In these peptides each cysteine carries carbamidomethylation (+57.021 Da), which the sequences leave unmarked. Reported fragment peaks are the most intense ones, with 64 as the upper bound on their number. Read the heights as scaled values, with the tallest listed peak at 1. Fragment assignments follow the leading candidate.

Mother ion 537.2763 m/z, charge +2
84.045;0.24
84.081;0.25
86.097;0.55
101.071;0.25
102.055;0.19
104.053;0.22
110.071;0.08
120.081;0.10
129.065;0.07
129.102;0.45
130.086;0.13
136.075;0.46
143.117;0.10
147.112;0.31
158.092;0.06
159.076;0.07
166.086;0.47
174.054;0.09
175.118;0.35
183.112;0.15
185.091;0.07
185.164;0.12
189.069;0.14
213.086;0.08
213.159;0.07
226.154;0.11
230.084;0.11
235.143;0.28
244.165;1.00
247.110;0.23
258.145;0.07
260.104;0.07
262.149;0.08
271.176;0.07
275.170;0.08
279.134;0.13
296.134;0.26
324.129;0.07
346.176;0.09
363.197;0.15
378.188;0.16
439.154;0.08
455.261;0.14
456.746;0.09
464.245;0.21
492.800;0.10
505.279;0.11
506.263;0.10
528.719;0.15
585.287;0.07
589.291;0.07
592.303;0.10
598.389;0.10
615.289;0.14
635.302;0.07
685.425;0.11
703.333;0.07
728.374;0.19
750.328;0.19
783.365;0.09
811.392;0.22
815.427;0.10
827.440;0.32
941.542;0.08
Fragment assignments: 147.112 = y1 +K | 244.165 = y2 +P | 455.261 = y4 +PN | 615.289 = y5 +C | 728.374 = y6 +I | 827.440 = y7 +V | 247.110 = b2 +VM[Oxidation] | 346.176 = b3 +V | 129.102 = y1-H2O | 130.086 = y1-NH3 | 226.154 = y2-H2O | 183.112 = b2-CH4SO | 505.279 = parent-CH4SO²⁺ | 84.081 = immonium K-NH3 | 86.097 = immonium L/I | 104.053 = immonium M
Plausible peptides:
- VM[Oxidation]VICPNPK, firm
PTMs: oxidation on M2
Elemental formula: C46H80N12O13S2
Calculated monoisotopic mass: 1072.5409 Da
Backbone bonds with an ion: 6 of 8
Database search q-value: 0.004
Observed mass: 1072.538 Da

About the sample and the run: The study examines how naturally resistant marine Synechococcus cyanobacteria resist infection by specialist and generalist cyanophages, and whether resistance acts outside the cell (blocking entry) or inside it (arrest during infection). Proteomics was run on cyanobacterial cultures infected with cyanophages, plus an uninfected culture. Sample conditions: organism: Synechococcus; treatment: cyanophage infection. Proteins were proteolysed with trypsin. Peptides were fragmented with HCD and the spectra were recorded on Q Exactive.